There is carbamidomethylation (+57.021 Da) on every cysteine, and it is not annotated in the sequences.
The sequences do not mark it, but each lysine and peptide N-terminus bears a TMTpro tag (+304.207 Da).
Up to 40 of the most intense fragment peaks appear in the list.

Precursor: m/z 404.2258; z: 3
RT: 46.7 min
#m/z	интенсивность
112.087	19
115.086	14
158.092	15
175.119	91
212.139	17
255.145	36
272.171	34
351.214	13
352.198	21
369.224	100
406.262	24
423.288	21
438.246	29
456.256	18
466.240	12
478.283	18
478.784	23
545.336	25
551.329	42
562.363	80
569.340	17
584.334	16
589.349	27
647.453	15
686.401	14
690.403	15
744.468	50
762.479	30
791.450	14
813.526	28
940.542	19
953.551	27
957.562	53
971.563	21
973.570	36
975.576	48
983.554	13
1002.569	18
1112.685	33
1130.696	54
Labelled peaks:
| m/z | ion |
|---|---|
| 112.087 | imm R-NH3 |
| 158.092 | y1-NH3 |
| 175.119 | y1 |
| 255.145 | y2-NH3 |
| 272.171 | y2 |
| 351.214 | y3-H2O |
| 352.198 | y3-NH3 |
| 369.224 | y3 |
| 406.262 | b1 |
| 438.246 | y4-H3PO4 |
| 545.336 | b2-NH3 |
| 551.329 | y5-H3PO4 |
| 562.363 | b2 |
| 647.453 | a3 |
| 744.468 | b4-H3PO4 |
Interpretation: TRLS(+79.97)PPR
Estimated probability: 99%
Lower-ranked matches: none in contention
Modified residues: phosphorylation on S4 | Elemental formula: C43[13C]7H89N14[15N]2O16P | Calculated monoisotopic mass: 1209.6556 Da | Protein match: RNA-binding protein 14 (Rbm14, Q8C2Q3) | Location: 579-585 | Precursor neutral mass: 1209.656 Da

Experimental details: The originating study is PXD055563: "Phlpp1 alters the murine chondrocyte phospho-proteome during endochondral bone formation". The sample derives from Mus musculus. The digesting enzyme was trypsin. The spectra were recorded on Orbitrap Fusion Lumos.